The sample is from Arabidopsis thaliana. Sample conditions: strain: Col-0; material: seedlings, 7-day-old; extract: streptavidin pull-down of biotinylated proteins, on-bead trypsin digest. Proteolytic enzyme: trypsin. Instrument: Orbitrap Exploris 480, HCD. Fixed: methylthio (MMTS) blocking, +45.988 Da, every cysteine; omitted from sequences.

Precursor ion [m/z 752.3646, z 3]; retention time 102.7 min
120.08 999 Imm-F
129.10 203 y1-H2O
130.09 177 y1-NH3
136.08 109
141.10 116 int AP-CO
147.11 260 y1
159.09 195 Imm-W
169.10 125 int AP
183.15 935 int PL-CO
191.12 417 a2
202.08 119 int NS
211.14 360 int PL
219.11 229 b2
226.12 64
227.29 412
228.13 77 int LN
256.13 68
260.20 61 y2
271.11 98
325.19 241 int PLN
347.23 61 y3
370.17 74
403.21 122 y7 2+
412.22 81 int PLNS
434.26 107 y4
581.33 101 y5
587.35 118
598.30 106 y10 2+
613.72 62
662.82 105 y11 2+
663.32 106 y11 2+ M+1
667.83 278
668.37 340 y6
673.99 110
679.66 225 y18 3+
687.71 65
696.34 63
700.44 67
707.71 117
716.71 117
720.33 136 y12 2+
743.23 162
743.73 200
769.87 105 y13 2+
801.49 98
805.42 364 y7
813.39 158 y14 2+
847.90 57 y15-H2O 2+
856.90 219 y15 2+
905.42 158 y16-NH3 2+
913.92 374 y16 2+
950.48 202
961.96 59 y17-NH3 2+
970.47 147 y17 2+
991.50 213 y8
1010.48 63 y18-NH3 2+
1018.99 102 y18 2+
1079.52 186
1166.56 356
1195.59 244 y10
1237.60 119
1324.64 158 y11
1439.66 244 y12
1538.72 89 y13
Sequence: FAPLNSSVDEGFWHSFSSLK
Estimated confidence: confident
Lower-ranked matches: none close
Mods: none; Molecular formula: C105H147N25O31; Mass error: +1.1 ppm; Cleavages seen: 17 of 19; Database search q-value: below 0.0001; Precursor neutral mass: 2254.072 Da; Residues the ladder does not order: F1-A2, G11-F12